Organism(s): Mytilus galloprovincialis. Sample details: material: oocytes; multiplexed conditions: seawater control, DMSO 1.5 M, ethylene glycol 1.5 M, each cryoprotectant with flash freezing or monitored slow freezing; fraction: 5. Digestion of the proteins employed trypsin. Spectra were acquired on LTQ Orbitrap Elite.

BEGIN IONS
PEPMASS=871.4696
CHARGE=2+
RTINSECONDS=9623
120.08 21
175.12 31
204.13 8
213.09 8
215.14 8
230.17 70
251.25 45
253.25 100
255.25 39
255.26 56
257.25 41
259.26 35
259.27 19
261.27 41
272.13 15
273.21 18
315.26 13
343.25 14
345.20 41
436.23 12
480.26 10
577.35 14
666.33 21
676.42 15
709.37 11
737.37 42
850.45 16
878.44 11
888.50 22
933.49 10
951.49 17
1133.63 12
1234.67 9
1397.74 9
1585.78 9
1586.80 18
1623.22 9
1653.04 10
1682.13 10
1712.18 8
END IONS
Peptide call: (+229.16)-DYTGAITLLEFNR [very high]
Molecular formula: C76[13C]4H125N18[15N]O24 | Monoisotopic mass: 1740.9249 Da | Explained intensity: 38% | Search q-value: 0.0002 | Observed mass: 1740.925 Da | Residues whose order the peaks leave open: L8-E10, F11-N12
Ion assignments:
230.17: tag ion
737.37: b5+
345.20: b1+
175.12: y1+
666.33: b4+
120.08: imm. F
951.49: b7+
850.45: b6+
272.13: y2-NH3+
436.23: y3+
1133.63: y10+
709.37: a5+
933.49: b7-H2O+
480.26: a2+
1397.74: y12+
1234.67: y11+